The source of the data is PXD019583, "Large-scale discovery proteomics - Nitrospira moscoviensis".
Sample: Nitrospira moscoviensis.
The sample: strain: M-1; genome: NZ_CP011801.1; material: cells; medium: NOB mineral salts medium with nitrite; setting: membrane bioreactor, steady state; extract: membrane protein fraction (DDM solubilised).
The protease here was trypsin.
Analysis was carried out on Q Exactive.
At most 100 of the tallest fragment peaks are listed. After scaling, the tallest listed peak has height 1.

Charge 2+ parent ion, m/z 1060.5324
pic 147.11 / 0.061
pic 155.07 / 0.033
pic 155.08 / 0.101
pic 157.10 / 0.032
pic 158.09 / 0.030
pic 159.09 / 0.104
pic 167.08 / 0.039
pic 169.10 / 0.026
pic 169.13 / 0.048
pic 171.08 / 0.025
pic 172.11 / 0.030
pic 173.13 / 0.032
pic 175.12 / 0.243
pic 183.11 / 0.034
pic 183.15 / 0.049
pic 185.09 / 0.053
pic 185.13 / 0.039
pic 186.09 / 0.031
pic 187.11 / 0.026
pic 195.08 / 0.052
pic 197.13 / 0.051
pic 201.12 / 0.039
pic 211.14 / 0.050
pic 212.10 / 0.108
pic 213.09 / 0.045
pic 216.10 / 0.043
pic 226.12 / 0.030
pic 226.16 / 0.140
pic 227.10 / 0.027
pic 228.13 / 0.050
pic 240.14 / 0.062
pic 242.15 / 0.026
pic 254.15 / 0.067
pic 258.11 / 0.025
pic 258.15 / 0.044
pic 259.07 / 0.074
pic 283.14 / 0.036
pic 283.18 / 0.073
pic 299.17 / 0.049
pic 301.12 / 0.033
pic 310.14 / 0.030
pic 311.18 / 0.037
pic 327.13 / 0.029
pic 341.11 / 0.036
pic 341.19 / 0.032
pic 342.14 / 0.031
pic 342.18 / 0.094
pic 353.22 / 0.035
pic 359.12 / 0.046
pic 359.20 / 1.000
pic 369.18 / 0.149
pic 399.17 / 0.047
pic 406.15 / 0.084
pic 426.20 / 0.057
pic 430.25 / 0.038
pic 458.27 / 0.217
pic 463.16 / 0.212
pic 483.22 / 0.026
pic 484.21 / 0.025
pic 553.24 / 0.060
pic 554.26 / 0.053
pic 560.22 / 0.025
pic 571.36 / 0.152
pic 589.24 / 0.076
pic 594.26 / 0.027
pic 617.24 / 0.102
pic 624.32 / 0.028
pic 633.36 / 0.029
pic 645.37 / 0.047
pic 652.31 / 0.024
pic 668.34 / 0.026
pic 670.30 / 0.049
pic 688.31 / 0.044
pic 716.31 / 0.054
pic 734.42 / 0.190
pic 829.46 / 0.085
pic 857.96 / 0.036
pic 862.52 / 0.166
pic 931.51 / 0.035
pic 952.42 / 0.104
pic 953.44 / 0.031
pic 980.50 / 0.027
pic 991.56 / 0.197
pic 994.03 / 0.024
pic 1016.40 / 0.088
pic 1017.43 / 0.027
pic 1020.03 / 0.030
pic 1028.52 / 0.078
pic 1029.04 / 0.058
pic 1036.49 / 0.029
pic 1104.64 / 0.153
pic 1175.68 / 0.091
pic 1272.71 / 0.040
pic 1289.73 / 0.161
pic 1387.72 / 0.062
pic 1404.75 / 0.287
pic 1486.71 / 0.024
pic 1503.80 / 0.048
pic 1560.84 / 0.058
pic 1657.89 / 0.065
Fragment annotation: 175.12 (y1); 359.20 (y3); 458.27 (y4); 571.36 (y5); 734.42 (y6); 862.52 (y7); 991.56 (y8); 1104.64 (y9); 1175.68 (y10); 1289.73 (y11); 645.37 (y11++); 1404.75 (y12); 1503.80 (y13); 1560.84 (y14); 1657.89 (y15); 829.46 (y15++); 857.96 (y16++); 259.07 (b2); 406.15 (b3); 463.16 (b4); 560.22 (b5); 617.24 (b6); 716.31 (b7); 158.09 (y1-NH3); 341.19 (y3-H2O); 342.18 (y3-NH3); 1272.71 (y11-NH3); 1387.72 (y12-NH3); 195.08 (b2-CH4SO); 399.17 (b4-CH4SO); 553.24 (b6-CH4SO); 652.31 (b7-CH4SO); 952.42 (b10-CH4SO); 589.24 (a6); 688.31 (a7); 155.08 (int(GP)); 157.10 (int(GV)); 167.08 (int(PS-H2O)); 169.13 (int(VP-CO)); 185.09 (int(PS)); 185.13 (int(AI)); 186.09 (int(NA)); 197.13 (int(VP)); 212.10 (int(GPG)); 240.14 (int(EK-H2O)); 254.15 (int(PGV)); 258.15 (int(EK)); 299.17 (int(NAI)); 301.12 (int(DNA)); 369.18 (int(PGVD)); 483.22 (int(PGVDN)); 554.26 (int(PGVDNA))
Proposed peptide: (-17.03)-QM(+15.99)FGPGVDNAIEKYLVPSR
Conf.: 99%
Other possibilities: none
Modifications: cyclisation to pyroglutamate on the N-terminus and oxidation on M2
Formula: C95H146N24O29S
Share of listed intensity explained: 73%
Measured neutral mass: 2119.050 Da
Residues the ladder does not order: Q1-M2, P17-S18